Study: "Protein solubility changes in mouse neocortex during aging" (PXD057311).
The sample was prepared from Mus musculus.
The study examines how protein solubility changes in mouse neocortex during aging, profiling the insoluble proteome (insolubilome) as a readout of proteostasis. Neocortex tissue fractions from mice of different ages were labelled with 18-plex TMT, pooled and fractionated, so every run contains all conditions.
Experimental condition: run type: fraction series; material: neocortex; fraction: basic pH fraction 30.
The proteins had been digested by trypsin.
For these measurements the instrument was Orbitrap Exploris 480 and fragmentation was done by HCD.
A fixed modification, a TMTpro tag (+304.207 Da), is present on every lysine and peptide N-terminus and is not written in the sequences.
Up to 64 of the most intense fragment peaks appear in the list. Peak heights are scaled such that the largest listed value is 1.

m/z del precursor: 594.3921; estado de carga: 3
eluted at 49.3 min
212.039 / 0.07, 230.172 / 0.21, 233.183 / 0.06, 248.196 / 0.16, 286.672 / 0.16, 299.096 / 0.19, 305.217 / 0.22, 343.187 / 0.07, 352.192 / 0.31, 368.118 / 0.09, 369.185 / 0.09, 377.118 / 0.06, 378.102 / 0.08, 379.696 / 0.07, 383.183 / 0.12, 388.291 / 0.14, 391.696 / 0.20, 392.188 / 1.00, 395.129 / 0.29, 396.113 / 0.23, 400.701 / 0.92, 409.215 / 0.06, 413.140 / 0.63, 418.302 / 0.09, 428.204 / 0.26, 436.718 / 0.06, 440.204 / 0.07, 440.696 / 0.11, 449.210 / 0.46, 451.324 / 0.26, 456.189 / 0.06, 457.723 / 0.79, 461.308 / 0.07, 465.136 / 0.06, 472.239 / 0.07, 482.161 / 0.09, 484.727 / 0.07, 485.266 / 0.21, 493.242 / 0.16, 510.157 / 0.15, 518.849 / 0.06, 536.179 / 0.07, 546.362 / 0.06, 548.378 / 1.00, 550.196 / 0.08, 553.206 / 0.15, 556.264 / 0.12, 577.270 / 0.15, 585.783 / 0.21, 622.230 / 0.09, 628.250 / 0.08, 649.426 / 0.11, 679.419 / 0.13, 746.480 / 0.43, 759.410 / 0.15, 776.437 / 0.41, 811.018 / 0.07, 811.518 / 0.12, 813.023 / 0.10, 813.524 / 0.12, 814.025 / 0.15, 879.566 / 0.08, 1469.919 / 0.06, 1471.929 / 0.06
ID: LQGKPPTK
Assignment confidence: probable
Mods: only the fixed ones | Mass error: +8.5 ppm | Explained intensity: 9% | Cleavages seen: 5 of 7 | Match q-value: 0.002
Fragment matches: y1 = 451.324; y3 = 649.426; y4 = 746.480; b1 = 418.302; b2 = 546.362; cleaved tag = 305.217